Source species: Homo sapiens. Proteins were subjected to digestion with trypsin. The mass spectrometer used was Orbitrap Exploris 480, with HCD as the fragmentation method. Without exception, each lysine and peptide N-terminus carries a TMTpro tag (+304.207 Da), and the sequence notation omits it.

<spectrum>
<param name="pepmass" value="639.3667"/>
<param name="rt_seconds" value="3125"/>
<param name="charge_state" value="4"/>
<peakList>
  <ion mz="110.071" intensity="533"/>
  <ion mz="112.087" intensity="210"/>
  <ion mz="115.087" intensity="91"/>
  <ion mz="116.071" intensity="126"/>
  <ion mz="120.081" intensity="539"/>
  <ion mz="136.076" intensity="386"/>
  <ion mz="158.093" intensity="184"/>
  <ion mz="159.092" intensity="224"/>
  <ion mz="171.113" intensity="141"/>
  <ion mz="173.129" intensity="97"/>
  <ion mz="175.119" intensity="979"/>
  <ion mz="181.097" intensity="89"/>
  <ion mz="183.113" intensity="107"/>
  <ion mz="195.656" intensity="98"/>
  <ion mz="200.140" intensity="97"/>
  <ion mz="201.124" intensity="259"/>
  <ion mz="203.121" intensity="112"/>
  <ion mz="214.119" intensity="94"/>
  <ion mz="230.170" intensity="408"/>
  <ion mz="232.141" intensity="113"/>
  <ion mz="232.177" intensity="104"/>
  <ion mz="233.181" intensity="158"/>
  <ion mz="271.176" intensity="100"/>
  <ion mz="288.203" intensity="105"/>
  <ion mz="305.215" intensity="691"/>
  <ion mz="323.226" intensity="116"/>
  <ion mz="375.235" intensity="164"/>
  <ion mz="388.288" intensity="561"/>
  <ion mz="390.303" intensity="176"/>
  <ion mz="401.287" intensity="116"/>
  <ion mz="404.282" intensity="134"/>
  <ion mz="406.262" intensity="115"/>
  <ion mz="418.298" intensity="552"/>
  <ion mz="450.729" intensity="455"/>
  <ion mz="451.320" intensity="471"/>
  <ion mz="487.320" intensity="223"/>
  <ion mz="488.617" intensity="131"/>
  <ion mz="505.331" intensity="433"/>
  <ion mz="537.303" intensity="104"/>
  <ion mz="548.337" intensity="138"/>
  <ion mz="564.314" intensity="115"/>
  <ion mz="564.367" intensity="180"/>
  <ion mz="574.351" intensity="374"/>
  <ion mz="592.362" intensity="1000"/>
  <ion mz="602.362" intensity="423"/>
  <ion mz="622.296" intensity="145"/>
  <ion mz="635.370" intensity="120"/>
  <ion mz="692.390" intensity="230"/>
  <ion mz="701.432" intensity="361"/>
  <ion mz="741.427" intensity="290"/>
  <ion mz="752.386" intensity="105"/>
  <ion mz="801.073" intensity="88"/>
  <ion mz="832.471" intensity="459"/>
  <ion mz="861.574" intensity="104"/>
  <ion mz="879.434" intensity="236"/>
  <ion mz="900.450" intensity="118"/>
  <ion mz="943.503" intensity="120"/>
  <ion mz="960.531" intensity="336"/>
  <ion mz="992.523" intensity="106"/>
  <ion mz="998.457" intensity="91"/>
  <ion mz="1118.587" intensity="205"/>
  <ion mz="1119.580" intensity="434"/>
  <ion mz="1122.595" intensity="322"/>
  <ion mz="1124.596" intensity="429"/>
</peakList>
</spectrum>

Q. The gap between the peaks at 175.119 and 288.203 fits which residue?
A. Delta = 113.084; match: leucine or isoleucine (L/I) (residue mass 113.084).

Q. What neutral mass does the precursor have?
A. 2553.438 Da, from (m/z − 1.00728) × 4.

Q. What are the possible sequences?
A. ISSPTGSKDLQMVNISLR
Assignment confidence: very strong
Other possibilities: n/a

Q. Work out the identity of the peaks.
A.
- b3, 592.362
- y1, 175.119
- intact tag, 305.215
- b1, 418.298
- y7, 832.471
- b2, 505.331
- y5, 602.362
- b3-H2O, 574.351
- y6, 701.432
- y8, 960.531
- b9++, 741.427
- int(IS), 201.124
- int(GSKD), 692.390
- b2-H2O, 487.320
- immonium R-NH3, 112.087
- y1-NH3, 158.093
- a3, 564.367
- a1, 390.303
- y3, 375.235
- int(KD), 548.337
- y8-NH3, 943.503
- int(SKD), 635.370
- int(IS-H2O), 183.113
- y2, 288.203
- y2-NH3, 271.176
- int(IS-CO), 173.129
- int(VN), 214.119

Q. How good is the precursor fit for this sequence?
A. The error is -2.7 ppm, given a calculated m/z of 639.3684.

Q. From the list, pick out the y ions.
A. y1, y2, y3, y5, y6, y7 and y8.

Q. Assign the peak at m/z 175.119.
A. The ion y1 gives the peak at m/z 175.119; it corresponds to the last residue (R), charge 1+.